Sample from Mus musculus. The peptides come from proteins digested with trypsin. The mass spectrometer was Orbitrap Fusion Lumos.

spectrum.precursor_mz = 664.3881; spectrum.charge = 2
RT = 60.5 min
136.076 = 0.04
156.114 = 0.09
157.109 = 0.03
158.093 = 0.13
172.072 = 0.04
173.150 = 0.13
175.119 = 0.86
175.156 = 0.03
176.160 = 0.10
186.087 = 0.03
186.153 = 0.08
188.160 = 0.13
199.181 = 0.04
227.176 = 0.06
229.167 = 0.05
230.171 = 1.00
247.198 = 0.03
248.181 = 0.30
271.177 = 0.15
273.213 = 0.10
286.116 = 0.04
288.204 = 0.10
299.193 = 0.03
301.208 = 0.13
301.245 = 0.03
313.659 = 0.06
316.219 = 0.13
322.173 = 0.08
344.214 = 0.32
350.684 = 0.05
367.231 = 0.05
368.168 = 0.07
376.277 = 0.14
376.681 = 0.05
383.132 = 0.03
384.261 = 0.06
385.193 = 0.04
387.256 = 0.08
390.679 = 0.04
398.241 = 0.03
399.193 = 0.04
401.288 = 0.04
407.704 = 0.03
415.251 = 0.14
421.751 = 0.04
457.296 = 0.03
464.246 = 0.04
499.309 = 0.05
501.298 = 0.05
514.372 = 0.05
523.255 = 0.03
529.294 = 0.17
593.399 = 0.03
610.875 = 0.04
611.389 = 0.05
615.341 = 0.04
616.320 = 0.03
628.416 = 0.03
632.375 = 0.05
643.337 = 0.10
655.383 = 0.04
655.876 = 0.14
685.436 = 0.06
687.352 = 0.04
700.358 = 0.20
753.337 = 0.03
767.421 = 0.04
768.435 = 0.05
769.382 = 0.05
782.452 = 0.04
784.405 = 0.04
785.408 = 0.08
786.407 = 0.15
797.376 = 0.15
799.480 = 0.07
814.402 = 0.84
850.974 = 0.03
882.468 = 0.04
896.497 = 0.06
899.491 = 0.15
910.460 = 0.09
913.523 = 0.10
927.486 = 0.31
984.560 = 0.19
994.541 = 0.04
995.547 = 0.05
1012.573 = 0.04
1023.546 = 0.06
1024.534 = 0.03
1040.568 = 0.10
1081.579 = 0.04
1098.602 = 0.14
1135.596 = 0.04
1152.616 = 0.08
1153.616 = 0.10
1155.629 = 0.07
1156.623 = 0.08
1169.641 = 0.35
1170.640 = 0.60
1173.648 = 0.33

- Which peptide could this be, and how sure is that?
  [+229.1629]-NANNGNLLLR
Match probability: 99%

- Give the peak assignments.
  y1 = 175.119; y2 = 288.204; y3 = 401.288; y4 = 514.372; y5 = 628.416; y6 = 685.436; y7 = 799.480; y8 = 913.523; y9 = 984.560; b1 = 344.214; b2 = 415.251; b3 = 529.294; b4 = 643.337; b5 = 700.358; b6 = 814.402; b7 = 927.486; b8 = 1040.568; y1-H2O = 157.109; y1-NH3 = 158.093; y2-NH3 = 271.177; y3-NH3 = 384.261; y5-NH3 = 611.389; y7-NH3 = 782.452; y8-NH3 = 896.497; b6-NH3 = 797.376; b7-NH3 = 910.460; b8-NH3 = 1023.546; a1 = 316.219; a2 = 387.256; a3 = 501.298; a4 = 615.341; a6 = 786.407; a7 = 899.491; a8 = 1012.573; precursor-H2O++ = 655.383; precursor-NH3++ = 655.876; internal NG = 172.072; internal AN = 186.087; internal LL-CO = 199.181; internal LL = 227.176; internal NNG = 286.116; internal GNLL = 398.241; whole tag = 230.171

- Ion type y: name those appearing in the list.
  y1, y2, y3, y4, y5, y6, y7, y8 and y9.

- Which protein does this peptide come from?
  Lupus La protein homolog (Ssb, P32067), residues 287 to 296.

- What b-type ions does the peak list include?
  b1, b2, b3, b4, b5, b6, b7 and b8.